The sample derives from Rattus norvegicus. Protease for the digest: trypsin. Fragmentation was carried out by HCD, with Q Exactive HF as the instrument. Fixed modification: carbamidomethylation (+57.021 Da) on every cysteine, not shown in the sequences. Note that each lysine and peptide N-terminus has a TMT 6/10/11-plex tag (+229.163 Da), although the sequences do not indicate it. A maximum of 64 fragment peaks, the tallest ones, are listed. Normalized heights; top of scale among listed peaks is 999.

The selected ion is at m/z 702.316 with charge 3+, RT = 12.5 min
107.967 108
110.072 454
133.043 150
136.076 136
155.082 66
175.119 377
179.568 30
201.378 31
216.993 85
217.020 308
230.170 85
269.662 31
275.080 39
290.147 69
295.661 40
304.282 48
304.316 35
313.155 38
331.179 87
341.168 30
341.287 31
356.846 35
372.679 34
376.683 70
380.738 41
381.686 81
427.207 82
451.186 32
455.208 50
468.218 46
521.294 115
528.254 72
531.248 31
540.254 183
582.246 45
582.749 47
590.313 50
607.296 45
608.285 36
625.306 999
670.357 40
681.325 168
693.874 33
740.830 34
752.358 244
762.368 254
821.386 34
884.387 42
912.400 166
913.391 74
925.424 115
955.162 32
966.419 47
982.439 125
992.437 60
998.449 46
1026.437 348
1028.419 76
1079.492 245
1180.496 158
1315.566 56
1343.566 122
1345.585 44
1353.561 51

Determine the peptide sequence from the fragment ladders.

For precursor m/z 702.316 and charge 3+: neutral mass 2103.926 Da.

y ions, from the C-terminus, starting at water plus a proton (19.018):
y1 175.119: +156.101 = R
y2 290.147: +115.028 = D
y3 427.207: +137.060 = H
y4 528.254: +101.047 = T
y5 625.306: +97.052 = P
y6 762.368: +137.062 = H
y7 925.424: +163.056 = Y
y8 982.439: +57.015 = G
y9 1079.492: +97.053 = P
y11 1353.561: +274.069 = a gap (could be C(+57.02) + N, in either order)
What is left from the last y ion to MH+: 751.37 = residues left unassigned

Starting from a proton (1.007), the b series reads from the N-terminus:
b2 521.294: +520.287 = a gap (could be Q + Y, after taking off the terminal +229.16, in either order)
b3 681.325: +160.031 = C(+57.02)
b4 752.358: +71.033 = A
b5 912.400: +160.042 = C(+57.02)
b6 1026.437: +114.037 = N
b8 1180.496: +154.059 = a gap (could be G + P, in either order)
b9 1343.566: +163.070 = Y

These steps get as far as (520.287 Da)CACNPGYHPTHDR, leaving the gaps open.

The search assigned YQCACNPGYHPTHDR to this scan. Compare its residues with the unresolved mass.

- [TMT6plex]-YQ: calculated 520.285, observed 520.287
Total: 2103.921 Da calculated, 2103.926 Da from the precursor.

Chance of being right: 99%
Annotated peaks:
625.306	y5
110.072	immonium H
175.119	y1
1026.437	b6
762.368	y6
1079.492	y9
752.358	b4
540.254	y9^2+
681.325	b3
912.400	b5
1180.496	b8
133.043	immonium C(cam)
136.076	immonium Y
982.439	y8
1343.566	b9
521.294	b2
925.424	y7
230.170	whole tag
427.207	y3
381.686	y6^2+
528.254	y4
290.147	y2
155.082	int PG
1353.561	y11
607.296	y5-H2O
275.080	int CN
313.155	y5^2+
608.285	y5-NH3
372.679	y6-H2O^2+
740.830	b10^2+
531.248	y9-H2O^2+